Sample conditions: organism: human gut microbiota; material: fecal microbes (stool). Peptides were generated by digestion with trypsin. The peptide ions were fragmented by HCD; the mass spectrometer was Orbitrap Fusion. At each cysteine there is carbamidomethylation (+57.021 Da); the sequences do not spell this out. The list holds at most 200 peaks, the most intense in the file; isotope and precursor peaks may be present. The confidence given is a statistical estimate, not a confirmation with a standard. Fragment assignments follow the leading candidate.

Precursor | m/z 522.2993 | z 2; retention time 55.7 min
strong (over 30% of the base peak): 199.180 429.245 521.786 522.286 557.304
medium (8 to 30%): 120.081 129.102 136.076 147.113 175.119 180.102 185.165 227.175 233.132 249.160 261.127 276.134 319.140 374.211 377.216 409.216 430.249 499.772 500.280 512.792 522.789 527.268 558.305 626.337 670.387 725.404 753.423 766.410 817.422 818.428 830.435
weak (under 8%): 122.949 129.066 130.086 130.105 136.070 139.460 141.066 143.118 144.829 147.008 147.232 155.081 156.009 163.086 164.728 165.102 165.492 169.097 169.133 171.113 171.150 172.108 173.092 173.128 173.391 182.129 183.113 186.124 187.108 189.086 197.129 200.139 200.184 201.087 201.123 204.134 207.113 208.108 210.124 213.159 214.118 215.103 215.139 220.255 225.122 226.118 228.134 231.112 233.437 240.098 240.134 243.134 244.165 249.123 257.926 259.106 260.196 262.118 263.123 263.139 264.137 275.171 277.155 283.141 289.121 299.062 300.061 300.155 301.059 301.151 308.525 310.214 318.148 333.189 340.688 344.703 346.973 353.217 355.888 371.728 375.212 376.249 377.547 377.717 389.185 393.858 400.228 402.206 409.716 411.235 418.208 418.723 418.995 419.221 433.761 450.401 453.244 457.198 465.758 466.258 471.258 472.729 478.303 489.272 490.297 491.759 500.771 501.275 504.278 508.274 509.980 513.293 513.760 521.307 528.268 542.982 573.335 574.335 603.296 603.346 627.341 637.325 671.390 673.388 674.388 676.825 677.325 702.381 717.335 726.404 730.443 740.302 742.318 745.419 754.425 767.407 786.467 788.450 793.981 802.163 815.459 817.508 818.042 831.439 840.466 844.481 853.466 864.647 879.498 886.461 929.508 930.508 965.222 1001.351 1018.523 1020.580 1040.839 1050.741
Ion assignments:
- 147.113: y1
- 204.134: y2
- 275.171: y3
- 429.245: y5
- 500.280: y6
- 557.304: y7
- 670.387: y8
- 817.422: y9
- 409.216: y9 2+
- 930.508: y10
- 465.758: y10 2+
- 227.175: b2
- 374.211: b3
- 840.466: b9
- 129.102: y1-H2O
- 130.086: y1-NH3
- 186.124: y2-H2O
- 187.108: y2-NH3
- 753.423: y9-CH4SO
- 377.216: y9-CH4SO 2+
- 433.761: y10-CH4SO 2+
- 310.214: b3-CH4SO
- 199.180: a2
- 490.297: precursor-CH4SO 2+
- 226.118: internal GAP
- 283.141: internal GAPG
- 318.148: internal M[+15.9949]LG
- 389.185: internal M[+15.9949]LGA
- 130.105: y1-H2O isotope
- 200.184: a2 isotope
- 375.212: b3 isotope
- 377.717: y9-CH4SO 2+ isotope
- 409.716: y9 2+ isotope
- 430.249: y5 isotope
- 466.258: y10 2+ isotope
- 558.305: y7 isotope
- 671.390: y8 isotope
- 754.425: y9-CH4SO isotope
- 818.428: y9 isotope
Best candidate: IIM[+15.9949]LGAPGAGK
Estimated confidence: confident
Other candidates: none
Elemental formula: C46H82N12O13S
Monoisotopic mass: 1042.5845 Da
Mass error: -0.4 ppm
Share of listed intensity explained: 34%
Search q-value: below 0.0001
Neutral mass: 1042.584 Da
Residues the ladder does not order: P7-G8